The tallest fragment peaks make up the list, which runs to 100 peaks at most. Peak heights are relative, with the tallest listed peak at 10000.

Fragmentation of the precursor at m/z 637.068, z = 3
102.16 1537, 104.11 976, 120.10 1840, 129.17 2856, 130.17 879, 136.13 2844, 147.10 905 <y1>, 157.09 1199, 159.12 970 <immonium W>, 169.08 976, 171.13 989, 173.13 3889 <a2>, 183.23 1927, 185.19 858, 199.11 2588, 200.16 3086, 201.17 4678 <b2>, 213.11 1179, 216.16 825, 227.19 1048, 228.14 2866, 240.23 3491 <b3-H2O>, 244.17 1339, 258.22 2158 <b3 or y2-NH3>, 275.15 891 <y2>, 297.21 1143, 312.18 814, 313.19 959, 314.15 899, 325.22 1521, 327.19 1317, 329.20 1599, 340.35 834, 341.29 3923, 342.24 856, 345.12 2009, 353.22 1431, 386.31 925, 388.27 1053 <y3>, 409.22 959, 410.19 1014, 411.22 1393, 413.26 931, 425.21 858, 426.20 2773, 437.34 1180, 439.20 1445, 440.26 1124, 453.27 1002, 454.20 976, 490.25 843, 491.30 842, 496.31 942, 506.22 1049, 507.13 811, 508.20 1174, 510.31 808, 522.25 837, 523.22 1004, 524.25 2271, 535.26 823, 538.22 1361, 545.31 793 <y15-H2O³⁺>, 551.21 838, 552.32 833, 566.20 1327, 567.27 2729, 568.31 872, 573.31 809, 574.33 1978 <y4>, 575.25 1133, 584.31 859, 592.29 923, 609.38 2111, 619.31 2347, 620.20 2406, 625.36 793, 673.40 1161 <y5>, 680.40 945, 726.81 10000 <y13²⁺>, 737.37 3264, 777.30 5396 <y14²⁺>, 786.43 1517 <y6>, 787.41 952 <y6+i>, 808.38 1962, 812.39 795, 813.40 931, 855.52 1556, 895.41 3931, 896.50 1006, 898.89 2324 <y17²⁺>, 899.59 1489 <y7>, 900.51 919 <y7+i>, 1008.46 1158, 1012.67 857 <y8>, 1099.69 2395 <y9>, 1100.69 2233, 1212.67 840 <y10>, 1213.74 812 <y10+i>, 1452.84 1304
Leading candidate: ISGVTPAAISILLVWLKK (confident, 99%)
Monoisotopic mass: 1908.1812 Da; Bonds covered: 14 of 17; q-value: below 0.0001; Order taken from the database: G3-V4, P6-A8

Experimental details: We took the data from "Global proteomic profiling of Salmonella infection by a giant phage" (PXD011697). The sample was sourced from Salmonella phage SPN3US. The protease here was trypsin. Measured on Orbitrap Fusion Lumos. Fragment tolerance: 0.5 m/z.